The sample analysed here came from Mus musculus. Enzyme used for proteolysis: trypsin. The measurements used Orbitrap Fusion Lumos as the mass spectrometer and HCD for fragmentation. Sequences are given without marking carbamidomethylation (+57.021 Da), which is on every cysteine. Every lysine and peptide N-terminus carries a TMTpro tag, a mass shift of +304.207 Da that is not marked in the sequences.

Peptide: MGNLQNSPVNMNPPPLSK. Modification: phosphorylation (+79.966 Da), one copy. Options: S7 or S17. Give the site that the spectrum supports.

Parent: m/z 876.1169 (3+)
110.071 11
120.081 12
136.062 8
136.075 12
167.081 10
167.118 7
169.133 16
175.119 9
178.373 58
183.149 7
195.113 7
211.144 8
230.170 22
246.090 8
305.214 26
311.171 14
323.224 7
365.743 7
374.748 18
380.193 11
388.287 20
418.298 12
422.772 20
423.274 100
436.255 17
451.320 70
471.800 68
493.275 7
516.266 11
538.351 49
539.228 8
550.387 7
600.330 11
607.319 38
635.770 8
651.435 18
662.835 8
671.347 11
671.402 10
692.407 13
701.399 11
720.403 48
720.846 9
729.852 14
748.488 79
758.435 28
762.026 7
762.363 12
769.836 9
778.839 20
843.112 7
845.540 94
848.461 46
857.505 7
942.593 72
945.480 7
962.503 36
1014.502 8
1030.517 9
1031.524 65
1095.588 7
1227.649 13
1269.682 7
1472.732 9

Result: site S7, MGNLQNS(ph)PVNMNPPPLSK. The modification must be on S7, not on S17, to fit y5++ at 423.274, y4 at 748.488 and y5 at 845.540.

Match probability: 0.99
Assignments: 167.12: internal-PP-CO; 183.15: internal-PL-CO; 195.11: internal-PP; 211.14: internal-PL; 246.09: internal-NM; 305.21: tag ion; 311.17: internal-PVN; 365.74: y4-H2O++; 374.75: y4++; 423.27: y5++; 436.26: b1; 451.32: y1; 471.80: y6++; 493.28: b2; 538.35: y2; 607.32: b3; 651.44: y3; 692.41: a4; 720.40: b4; 748.49: y4; 845.54: y5; 848.46: b5; 942.59: y6; 945.48: b6-NH3; 962.50: b6; 1031.52: b7-H3PO4; 1227.65: b9-H3PO4; 1472.73: b11-H3PO4